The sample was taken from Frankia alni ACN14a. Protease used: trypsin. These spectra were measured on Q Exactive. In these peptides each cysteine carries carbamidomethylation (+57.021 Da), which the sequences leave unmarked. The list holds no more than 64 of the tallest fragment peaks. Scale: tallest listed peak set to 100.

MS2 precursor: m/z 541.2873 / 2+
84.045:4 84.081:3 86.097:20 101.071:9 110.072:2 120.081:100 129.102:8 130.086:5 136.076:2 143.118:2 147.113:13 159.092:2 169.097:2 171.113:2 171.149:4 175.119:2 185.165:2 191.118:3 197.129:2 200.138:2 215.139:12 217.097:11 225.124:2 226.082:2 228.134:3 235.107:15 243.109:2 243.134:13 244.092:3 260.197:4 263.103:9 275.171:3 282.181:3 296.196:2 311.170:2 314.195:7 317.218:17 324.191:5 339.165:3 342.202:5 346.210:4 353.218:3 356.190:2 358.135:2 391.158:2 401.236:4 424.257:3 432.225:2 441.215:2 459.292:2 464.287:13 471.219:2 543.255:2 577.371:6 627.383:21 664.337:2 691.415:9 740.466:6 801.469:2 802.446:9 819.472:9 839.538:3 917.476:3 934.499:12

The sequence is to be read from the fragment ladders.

The precursor at m/z 541.2873, charge 2+, has a neutral mass of 1080.560 Da.

Stepping through the y ions from the C-terminus, beginning from water plus a proton (19.018):
y1 147.113: +128.095 = K
y2 260.197: +113.084 = L/I
y3 317.218: +57.021 = G
y4 464.287: +147.069 = F
y5 577.371: +113.084 = L/I
y6 691.415: +114.044 = N
y7 819.472: +128.057 = Q
y8 934.499: +115.027 = D
MH+ exceeds the last y ion by 147.07, corresponding to F

b series, read from the N-terminus, starting from a proton (1.007):
b2 263.103: +262.096 = a gap that fits D + F, or M + M (order open)
b3 391.158: +128.055 = Q

Sequence matched: FDQNLFGLK (theoretical mass 1080.560 Da). Caveat: nothing in these steps tells L from I.

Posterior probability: 99%
Peak annotations:
ion	m/z
Q-NH3 immonium	84.045
K-NH3 immonium	84.081
L/I immonium	86.097
Q immonium	101.071
F immonium	120.081
y1-H2O	129.102
y1-NH3	130.086
internal GL-CO	143.118
y1	147.113
internal GL	171.113
internal NL-CO	200.138
internal NL	228.134
a2	235.107
internal QN	243.109
internal DQ	244.092
y2	260.197
b2	263.103
y3	317.218
y6++	346.210
internal QNL	356.190
internal DQN	358.135
b3	391.158
internal NLFG	432.225
y4	464.287
internal DQNL	471.219
y5	577.371
y6	691.415
y7-NH3	802.446
y7	819.472
y8-NH3	917.476
y8	934.499